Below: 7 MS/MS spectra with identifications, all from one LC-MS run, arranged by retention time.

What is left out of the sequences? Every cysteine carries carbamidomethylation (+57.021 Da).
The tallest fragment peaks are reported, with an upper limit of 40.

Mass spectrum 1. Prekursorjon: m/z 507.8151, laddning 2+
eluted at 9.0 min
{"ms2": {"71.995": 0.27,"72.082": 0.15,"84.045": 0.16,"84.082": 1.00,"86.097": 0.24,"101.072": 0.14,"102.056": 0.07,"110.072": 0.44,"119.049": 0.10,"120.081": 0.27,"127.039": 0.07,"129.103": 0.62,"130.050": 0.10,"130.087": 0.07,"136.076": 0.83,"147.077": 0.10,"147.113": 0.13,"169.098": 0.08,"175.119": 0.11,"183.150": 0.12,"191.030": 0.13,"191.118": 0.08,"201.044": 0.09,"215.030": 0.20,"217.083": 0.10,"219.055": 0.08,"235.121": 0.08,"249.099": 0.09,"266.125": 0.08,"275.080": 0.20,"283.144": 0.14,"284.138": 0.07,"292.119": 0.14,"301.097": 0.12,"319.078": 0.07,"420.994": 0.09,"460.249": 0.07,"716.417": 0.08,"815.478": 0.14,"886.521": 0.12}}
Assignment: KAVNLWRK, probability 90%
Peak labels:
  72.082 immonium V
  84.082 immonium K-17
  86.097 immonium L/I
  129.103 y1-18
  130.087 y1-17
  147.113 y1
  716.417 y5
  815.478 y6
  886.521 y7

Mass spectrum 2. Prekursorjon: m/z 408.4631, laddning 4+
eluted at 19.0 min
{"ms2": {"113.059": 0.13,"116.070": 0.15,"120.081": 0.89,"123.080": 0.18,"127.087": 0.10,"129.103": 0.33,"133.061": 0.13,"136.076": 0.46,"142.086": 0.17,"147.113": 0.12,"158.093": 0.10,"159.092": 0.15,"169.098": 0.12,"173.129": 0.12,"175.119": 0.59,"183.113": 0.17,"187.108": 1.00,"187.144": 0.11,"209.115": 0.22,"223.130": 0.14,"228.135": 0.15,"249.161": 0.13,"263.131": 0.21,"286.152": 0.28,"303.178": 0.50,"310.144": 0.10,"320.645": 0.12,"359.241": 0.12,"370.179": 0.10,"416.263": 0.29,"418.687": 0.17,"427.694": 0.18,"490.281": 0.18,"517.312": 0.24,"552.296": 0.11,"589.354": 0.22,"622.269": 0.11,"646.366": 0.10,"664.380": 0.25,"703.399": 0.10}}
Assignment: DVGSRDHSIFTLQR, probability 90%
Peak labels:
  120.081 immonium F
  158.093 y1-17
  175.119 y1
  187.108 a2
  286.152 y2-17
  303.178 y2
  416.263 y3
  418.687 b8-18^2+
  427.694 b8^2+
  517.312 y4
  646.366 y5-18
  664.380 y5

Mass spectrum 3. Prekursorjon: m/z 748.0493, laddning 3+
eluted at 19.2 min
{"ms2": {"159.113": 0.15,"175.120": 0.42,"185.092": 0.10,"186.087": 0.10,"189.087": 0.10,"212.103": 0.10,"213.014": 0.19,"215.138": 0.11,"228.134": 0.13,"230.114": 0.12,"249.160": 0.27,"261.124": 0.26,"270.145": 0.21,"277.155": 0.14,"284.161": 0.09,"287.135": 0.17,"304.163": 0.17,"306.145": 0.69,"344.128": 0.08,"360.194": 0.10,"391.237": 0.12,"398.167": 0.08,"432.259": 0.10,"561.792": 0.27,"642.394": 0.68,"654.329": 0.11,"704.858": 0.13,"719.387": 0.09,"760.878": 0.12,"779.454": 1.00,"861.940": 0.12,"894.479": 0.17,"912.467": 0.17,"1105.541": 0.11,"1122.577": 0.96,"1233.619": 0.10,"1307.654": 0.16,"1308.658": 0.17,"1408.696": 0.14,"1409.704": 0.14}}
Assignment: AAYLTSVQTGQPMDHPLKER, probability 99%
Peak labels:
  175.120 y1
  186.087 internal GQ
  189.087 internal TS
  212.103 internal QT-18
  215.138 internal LT
  228.134 internal VQ
  230.114 internal QT
  249.160 internal YL-28
  277.155 internal YL
  287.135 y2-17
  304.163 y2
  306.145 b3
  344.128 internal PMD
  432.259 y3
  561.792 y9^2+
  642.394 y5
  654.329 y11^2+
  704.858 y12^2+
  779.454 y6
  861.940 y15^2+
  894.479 y7
  912.467 y16^2+
  1105.541 y9-17
  1122.577 y9
  1233.619 y10-17
  1307.654 y11
  1308.658 y11 M+1
  1408.696 y12
  1409.704 y12 M+1

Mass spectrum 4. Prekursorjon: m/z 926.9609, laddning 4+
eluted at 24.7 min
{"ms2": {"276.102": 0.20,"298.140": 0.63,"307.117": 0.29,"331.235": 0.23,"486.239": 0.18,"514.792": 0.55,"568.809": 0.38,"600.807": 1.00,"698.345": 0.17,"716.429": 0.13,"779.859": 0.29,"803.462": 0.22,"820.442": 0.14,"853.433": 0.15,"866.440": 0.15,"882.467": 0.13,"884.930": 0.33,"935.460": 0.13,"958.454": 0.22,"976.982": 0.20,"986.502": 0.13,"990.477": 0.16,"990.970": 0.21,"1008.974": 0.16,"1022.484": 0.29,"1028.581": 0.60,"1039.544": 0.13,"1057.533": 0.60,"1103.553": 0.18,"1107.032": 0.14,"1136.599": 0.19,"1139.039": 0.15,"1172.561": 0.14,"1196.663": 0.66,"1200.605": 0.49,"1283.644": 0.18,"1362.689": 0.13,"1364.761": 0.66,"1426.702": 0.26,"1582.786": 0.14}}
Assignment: TM(+15.99)RGDRFQFTGASSPLM(+15.99)QPAEPAPAPQSSQAVLAK, probability 90%
Peak labels:
  298.140 internal PAE
  331.235 y3
  486.239 internal PLM(+15.99)Q
  514.792 y10^2+
  716.429 y7
  779.859 b14^2+
  803.462 y8
  884.930 b16^2+
  958.454 b17^2+
  990.477 b8-18
  1022.484 b18^2+
  1028.581 y10
  1196.663 y12
  1364.761 y14

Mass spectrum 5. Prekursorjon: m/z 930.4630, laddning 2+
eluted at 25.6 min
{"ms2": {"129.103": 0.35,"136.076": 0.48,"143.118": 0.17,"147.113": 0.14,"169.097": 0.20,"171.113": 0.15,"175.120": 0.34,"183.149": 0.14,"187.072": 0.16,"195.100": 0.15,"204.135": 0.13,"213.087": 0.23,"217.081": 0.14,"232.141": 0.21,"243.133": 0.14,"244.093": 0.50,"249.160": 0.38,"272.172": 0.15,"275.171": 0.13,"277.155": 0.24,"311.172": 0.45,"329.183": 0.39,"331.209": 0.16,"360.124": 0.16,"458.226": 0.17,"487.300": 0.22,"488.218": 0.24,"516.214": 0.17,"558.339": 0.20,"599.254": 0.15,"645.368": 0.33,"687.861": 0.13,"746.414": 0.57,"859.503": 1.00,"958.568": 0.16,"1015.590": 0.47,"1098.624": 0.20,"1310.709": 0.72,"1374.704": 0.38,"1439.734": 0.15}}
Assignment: ADGIEPDM(+15.99)GVITSAGVVGR, probability 99%
Peak labels:
  143.118 internal GI-28
  171.113 internal GI
  175.120 y1
  187.072 b2
  213.087 internal PD
  232.141 y2
  243.133 internal IE
  244.093 b3
  331.209 y3
  360.124 internal PDM(+15.99)
  487.300 y5
  516.214 internal PDM(+15.99)GV
  558.339 y6
  645.368 y7
  687.861 y14^2+
  746.414 y8
  859.503 y9
  958.568 y10
  1015.590 y11
  1098.624 y12-64
  1310.709 y14-64
  1374.704 y14

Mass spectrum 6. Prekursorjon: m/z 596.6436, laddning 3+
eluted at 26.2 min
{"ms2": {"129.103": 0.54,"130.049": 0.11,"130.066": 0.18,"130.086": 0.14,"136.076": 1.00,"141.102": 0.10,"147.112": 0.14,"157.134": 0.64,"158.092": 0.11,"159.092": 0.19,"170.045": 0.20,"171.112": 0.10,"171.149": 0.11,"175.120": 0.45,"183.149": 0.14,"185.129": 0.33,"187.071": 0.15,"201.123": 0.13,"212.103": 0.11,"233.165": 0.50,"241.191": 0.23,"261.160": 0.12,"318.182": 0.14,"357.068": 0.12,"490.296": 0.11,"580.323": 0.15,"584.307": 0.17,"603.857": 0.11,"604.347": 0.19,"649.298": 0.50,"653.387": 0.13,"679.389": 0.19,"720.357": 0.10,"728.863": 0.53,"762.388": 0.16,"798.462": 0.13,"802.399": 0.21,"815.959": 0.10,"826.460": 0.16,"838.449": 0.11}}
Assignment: ALFPSRYDAYNTLTR, probability 90%
Peak labels:
  136.076 immonium Y
  157.134 a2
  158.092 y1-17
  175.120 y1
  185.129 b2
  187.071 internal DA
  233.165 internal LF-28
  261.160 internal LF
  490.296 y4
  604.347 y5
  720.357 y12-17^2+
  728.863 y12^2+
  802.399 y13^2+
  838.449 y7

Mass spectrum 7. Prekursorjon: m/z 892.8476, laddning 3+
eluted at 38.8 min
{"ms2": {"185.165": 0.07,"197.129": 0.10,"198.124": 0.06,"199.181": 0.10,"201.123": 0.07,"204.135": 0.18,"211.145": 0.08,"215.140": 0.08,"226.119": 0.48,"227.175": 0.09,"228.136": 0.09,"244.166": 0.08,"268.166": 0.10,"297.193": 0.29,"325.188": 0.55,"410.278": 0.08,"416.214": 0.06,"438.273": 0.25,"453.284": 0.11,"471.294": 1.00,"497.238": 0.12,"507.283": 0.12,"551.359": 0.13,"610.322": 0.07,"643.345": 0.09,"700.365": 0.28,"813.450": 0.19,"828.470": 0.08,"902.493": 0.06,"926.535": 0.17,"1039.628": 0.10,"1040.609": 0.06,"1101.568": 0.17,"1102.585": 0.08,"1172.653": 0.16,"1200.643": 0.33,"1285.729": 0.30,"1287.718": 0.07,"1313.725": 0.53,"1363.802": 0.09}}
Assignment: IGEFDRVLGGGVIPGAVILIGGDPGIGK, probability 90%
Peak labels:
  199.181 internal IL-28
  204.135 y2
  211.145 internal IP
  226.119 internal PGA
  227.175 internal IL
  228.136 internal LGG
  268.166 internal IPG
  325.188 internal PGAV
  438.273 internal PGAVI
  471.294 y5
  551.359 internal PGAVIL
  643.345 y7
  700.365 y8
  813.450 y9
  926.535 y10
  1039.628 y11
  1101.568 b11
  1172.653 a12
  1200.643 b12
  1285.729 a13
  1313.725 b13
  1363.802 y15

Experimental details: Organism(s): Nitrospira moscoviensis. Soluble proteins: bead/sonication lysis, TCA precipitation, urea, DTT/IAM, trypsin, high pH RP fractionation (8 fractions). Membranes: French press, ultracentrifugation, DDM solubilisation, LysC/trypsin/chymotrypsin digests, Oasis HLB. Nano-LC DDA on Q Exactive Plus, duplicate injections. Experimental condition: strain: M-1; genome: NZ_CP011801.1; material: cells; medium: NOB mineral salts medium with nitrite; setting: membrane bioreactor, steady state; extract: membrane protein fraction (DDM solubilised). The digest was prepared with trypsin.